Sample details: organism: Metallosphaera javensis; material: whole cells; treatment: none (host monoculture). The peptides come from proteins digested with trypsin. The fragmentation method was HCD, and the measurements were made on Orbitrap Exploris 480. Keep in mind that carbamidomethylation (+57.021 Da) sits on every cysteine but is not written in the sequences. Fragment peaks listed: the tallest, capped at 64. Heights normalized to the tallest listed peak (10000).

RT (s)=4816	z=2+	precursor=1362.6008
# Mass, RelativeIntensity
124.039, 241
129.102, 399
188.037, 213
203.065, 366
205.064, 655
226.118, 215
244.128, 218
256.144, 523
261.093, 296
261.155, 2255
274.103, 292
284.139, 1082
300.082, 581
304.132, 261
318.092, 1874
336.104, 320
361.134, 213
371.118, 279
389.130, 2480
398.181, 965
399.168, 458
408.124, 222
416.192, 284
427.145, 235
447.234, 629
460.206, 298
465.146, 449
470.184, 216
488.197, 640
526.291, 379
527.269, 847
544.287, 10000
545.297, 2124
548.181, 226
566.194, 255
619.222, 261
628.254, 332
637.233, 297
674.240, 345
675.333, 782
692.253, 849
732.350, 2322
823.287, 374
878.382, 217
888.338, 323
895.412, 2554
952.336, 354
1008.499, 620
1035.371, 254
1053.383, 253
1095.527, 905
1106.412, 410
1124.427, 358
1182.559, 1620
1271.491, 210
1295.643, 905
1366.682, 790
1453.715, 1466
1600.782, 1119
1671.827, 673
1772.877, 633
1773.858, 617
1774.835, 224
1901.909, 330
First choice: DSDAVGM(+15.99)METAFSALSSIYGMPWNK - 0.98
Elemental formula: C118H178N28O40S3
Monoisotopic mass: 2723.1917 Da
Matched intensity: 86%
Fragment matches: 129.102 y1-H2O | 203.065 b2 | 205.064 internal GM(+15.99) | 244.128 y2-NH3 | 256.144 internal PW-CO | 261.155 y2 | 274.103 internal SDA | 284.139 internal PW | 300.082 b3-H2O | 304.132 internal VGM(+15.99) | 318.092 b3 | 336.104 internal GM(+15.99)M | 361.134 a4 | 371.118 b4-H2O | 389.130 b4 | 398.181 internal PWN | 408.124 internal M(+15.99)ME | 447.234 y3 | 460.206 a5 | 465.146 internal GM(+15.99)ME | 470.184 b5-H2O | 488.197 b5 | 544.287 y4 | 628.254 b7-CH4SO | 674.240 b7-H2O | 675.333 y5 | 692.253 b7 | 732.350 y6 | 823.287 b8 | 878.382 y7-NH3 | 888.338 b9-CH4SO | 895.412 y7 | 952.336 b9 | 1008.499 y8 | 1035.371 b10-H2O | 1053.383 b10 | 1095.527 y9 | 1106.412 b11-H2O | 1124.427 b11 | 1182.559 y10 | 1271.491 b12 | 1295.643 y11 | 1366.682 y12 | 1453.715 y13 | 1600.782 y14 | 1671.827 y15 | 1772.877 y16 | 1901.909 y17